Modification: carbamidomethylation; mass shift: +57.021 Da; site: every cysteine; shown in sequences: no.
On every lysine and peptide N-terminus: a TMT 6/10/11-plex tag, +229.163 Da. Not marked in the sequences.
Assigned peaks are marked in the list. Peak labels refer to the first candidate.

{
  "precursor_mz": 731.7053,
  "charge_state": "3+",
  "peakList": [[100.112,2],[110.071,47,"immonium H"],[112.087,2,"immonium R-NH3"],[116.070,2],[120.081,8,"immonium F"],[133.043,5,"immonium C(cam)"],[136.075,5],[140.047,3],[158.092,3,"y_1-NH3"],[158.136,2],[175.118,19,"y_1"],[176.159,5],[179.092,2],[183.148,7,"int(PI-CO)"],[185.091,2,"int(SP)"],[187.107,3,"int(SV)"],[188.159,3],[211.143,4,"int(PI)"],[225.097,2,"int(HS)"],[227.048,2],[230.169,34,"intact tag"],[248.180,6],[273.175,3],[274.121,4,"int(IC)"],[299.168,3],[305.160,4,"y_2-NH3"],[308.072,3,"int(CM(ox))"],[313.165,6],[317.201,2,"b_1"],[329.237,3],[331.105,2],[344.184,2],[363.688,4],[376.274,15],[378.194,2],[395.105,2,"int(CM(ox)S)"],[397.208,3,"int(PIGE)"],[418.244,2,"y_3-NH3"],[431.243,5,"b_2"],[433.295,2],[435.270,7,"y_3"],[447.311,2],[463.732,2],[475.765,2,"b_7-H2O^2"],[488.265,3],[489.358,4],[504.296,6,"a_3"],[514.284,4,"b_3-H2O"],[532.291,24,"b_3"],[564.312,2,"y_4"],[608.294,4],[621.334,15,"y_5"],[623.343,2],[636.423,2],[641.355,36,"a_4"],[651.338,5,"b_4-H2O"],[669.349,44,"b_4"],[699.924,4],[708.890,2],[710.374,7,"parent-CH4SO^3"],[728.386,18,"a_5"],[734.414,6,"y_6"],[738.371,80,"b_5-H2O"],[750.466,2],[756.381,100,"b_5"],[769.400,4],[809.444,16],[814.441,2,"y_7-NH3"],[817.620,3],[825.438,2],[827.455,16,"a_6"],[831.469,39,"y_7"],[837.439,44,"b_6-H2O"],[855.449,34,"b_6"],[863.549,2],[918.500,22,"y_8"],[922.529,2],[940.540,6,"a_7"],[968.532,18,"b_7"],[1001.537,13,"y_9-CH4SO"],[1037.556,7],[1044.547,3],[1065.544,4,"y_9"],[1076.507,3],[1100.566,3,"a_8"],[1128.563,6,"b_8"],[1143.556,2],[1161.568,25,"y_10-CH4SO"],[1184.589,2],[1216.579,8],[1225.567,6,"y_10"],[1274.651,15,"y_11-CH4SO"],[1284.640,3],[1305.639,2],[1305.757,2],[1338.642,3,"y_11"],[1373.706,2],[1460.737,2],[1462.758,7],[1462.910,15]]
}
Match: SNTHSVICM(ox)SPIGEIFR, 99%
Mods: oxidation on M9
Monoisotopic mass: 2192.0921 Da
Mass error: +0.9 ppm
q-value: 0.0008

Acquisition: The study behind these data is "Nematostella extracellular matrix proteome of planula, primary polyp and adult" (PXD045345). This sample is of Nematostella vectensis origin. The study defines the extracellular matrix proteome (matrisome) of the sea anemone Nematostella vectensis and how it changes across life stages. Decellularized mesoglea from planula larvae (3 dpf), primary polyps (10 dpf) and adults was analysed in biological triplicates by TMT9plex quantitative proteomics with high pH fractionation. Sample conditions: material: decellularized mesoglea (extracellular matrix). The sample was digested using trypsin. The mass spectrometer was Q Exactive.